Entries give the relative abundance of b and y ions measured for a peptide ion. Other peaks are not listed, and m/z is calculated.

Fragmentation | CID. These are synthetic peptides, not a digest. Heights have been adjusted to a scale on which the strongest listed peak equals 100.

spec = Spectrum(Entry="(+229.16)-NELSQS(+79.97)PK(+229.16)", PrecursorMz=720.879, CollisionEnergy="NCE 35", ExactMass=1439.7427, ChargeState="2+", productMz=[344.2131, 376.2757, 428.2124, 473.3285, 549.2757, 586.3398, 640.3268, 673.3718, 801.4304, 855.4175, 968.5015, 1065.4816, 1097.5441], int=[3, 7, 1, 87, 2, 6, 7, 100, 3, 3, 4, 1, 1], label=["b1", "y1", "y5++", "y2", "y7++", "b3", "y3", "b4", "b5", "y5", "y6", "b7", "y7"])

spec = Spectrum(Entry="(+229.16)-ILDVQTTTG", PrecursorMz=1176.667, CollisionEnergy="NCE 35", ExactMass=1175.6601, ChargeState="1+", productMz=[343.2543, 456.3383, 571.3653, 670.4337, 798.4922, 899.5400, 1000.5876, 1101.6353], int=[8, 14, 100, 35, 36, 15, 8, 2], label=["b1", "b2", "b3", "b4", "b5", "b6", "b7", "b8"])

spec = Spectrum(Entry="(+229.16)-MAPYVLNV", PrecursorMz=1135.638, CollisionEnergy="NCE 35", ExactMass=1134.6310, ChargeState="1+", productMz=[361.2107, 432.2478, 529.3006, 692.3639, 704.3978, 775.4349, 791.4323, 904.5164, 1018.5593], int=[10, 36, 4, 43, 22, 13, 97, 100, 69], label=["b1", "b2", "b3", "b4", "y6", "y7", "b5", "b6", "b7"])

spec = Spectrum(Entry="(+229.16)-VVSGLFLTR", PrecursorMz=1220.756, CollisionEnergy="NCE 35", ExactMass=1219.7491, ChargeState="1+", productMz=[428.3070, 515.3391, 536.3191, 572.3605, 649.4032, 685.4446, 706.4246, 793.4567, 832.5130, 892.5251, 945.5970, 1046.6448], int=[15, 12, 3, 28, 2, 66, 10, 7, 100, 5, 89, 74], label=["b2", "b3", "y4", "b4", "y5", "b5", "y6", "y7", "b6", "y8", "b7", "b8"])

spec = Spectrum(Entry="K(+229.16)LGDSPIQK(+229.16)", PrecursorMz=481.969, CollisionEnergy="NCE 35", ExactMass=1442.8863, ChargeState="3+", productMz=[252.6708, 309.2128, 365.7185, 376.2757, 401.2552, 414.2448, 458.7687, 470.7869, 471.3492, 487.2794, 504.3343, 528.3707, 534.8162, 543.8215, 617.4184, 643.3976, 714.4711, 730.4297, 940.5665], int=[6, 1, 19, 53, 23, 26, 10, 100, 50, 6, 73, 4, 60, 9, 11, 37, 10, 54, 3], label=["y2++", "y3++", "b5++", "y1", "y5++", "b6++", "y6++", "b7++", "b2", "y7++", "y2", "b3", "b8++", "y8++", "y3", "b4", "y4", "b5", "b7"])

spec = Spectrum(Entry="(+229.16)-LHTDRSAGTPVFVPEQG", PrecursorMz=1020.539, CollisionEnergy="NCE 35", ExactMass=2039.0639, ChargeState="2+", productMz=[343.2543, 430.1932, 480.3132, 529.2617, 581.3608, 584.8173, 633.3436, 676.3301, 682.8778, 696.3878, 730.3624, 756.4120, 775.3985, 780.8863, 805.9462, 849.4157, 852.4889, 854.4726, 872.4512, 918.9939, 939.5209, 973.4989, 983.0232, 1010.5580, 1067.5795, 1168.6272, 1344.6907, 1364.7484, 1459.7175, 1511.8168, 1560.7653, 1610.8853, 1697.8242], int=[4, 22, 2, 7, 1, 2, 2, 2, 25, 17, 1, 73, 2, 3, 100, 3, 3, 6, 9, 26, 4, 6, 27, 4, 4, 11, 16, 11, 2, 12, 2, 53, 6], label=["b1", "y4", "b2", "y5", "b3", "b9++", "b10++", "y6", "b11++", "b4", "y14++", "b12++", "y7", "y15++", "b13++", "y16++", "b5", "b14++", "y8", "b15++", "b6", "y9", "b16++", "b7", "b8", "b9", "y13", "b11", "y14", "b12", "y15", "b13", "y16"])

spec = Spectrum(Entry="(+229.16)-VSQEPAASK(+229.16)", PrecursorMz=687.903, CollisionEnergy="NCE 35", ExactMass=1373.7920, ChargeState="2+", productMz=[329.2386, 376.2757, 463.3078, 534.3448, 544.3292, 673.3718, 702.4348, 831.4774, 1046.5680], int=[22, 22, 22, 11, 22, 100, 100, 22, 44], label=["b1", "y1", "y2", "y3", "b3", "b4", "y5", "y6", "y8"])

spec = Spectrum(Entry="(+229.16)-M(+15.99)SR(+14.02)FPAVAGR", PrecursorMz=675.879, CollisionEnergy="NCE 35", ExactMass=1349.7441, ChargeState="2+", productMz=[232.1404, 285.6715, 303.1775, 359.2057, 377.2056, 402.2459, 439.7414, 444.2641, 464.2376, 473.2831, 475.2600, 487.7802, 524.7942, 560.3127, 570.3358, 588.8235, 717.4042, 781.4228, 878.4756, 887.5210, 949.5127, 974.5530, 1048.5811, 1119.6182, 1176.6396], int=[5, 8, 21, 7, 13, 14, 2, 72, 15, 15, 3, 75, 14, 33, 98, 55, 100, 16, 5, 8, 8, 18, 17, 7, 53], label=["y2", "y6++", "y3", "y7++", "b1", "y4", "b5++", "y8++", "b2", "y5", "b6++", "y9++", "b7++", "b8++", "y6", "b9++", "y7", "b4", "b5", "y8", "b6", "y9", "b7", "b8", "b9"])

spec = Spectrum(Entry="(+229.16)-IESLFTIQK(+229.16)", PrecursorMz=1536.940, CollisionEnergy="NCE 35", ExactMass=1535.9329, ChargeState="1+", productMz=[472.2969, 504.3343, 559.3289, 617.4184, 672.4130, 718.4661, 819.4814, 865.5345, 920.5291, 978.6185, 1033.6132, 1065.6505, 1161.6716, 1194.6931], int=[18, 19, 13, 18, 46, 35, 76, 28, 67, 11, 51, 55, 100, 38], label=["b2", "y2", "b3", "y3", "b4", "y4", "b5", "y5", "b6", "y6", "b7", "y7", "b8", "y8"])

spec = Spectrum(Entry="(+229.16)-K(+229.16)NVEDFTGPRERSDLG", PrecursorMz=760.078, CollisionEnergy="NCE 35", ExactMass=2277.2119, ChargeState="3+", productMz=[465.2436, 493.7543, 522.8081, 544.2782, 547.2834, 587.4281, 596.3423, 617.8124, 646.8661, 675.3259, 676.3260, 701.4710, 723.9033, 739.8472, 800.5394, 801.9539, 846.4028, 866.4752, 929.5820, 986.5014, 988.0417, 1044.6090, 1045.5552, 1234.6174], int=[5, 3, 19, 4, 6, 5, 5, 100, 3, 23, 5, 5, 4, 30, 3, 4, 3, 8, 12, 1, 3, 49, 21, 3], label=["y8++", "y9++", "b5++", "y10++", "y5", "b1", "b6++", "y11++", "b7++", "y12++", "y6", "b2", "b9++", "y13++", "b3", "b10++", "y15++", "b11++", "b4", "y9", "b13++", "b5", "b14++", "y11"])

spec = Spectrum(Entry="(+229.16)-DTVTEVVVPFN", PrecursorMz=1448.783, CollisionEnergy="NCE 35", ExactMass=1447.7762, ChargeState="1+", productMz=[545.3132, 646.3609, 775.4035, 874.4719, 973.5403, 1072.6088, 1316.7300], int=[2, 1, 9, 18, 41, 100, 4], label=["b3", "b4", "b5", "b6", "b7", "b8", "b10"])

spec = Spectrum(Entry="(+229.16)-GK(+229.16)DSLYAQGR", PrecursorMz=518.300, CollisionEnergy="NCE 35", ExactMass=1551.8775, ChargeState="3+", productMz=[175.1190, 322.7284, 360.1990, 380.2419, 397.7114, 423.7579, 431.2361, 455.2249, 480.2999, 561.8316, 594.2994, 597.3502, 633.8538, 661.3795, 689.8902, 707.3835, 794.4155, 909.4424], int=[4, 3, 1, 100, 1, 10, 4, 1, 13, 18, 7, 16, 1, 22, 18, 3, 38, 1], label=["y1", "b2++", "y3", "b3++", "y7++", "b4++", "y4", "y8++", "b5++", "b6++", "y5", "b7++", "y9++", "b8++", "b9++", "y6", "y7", "y8"])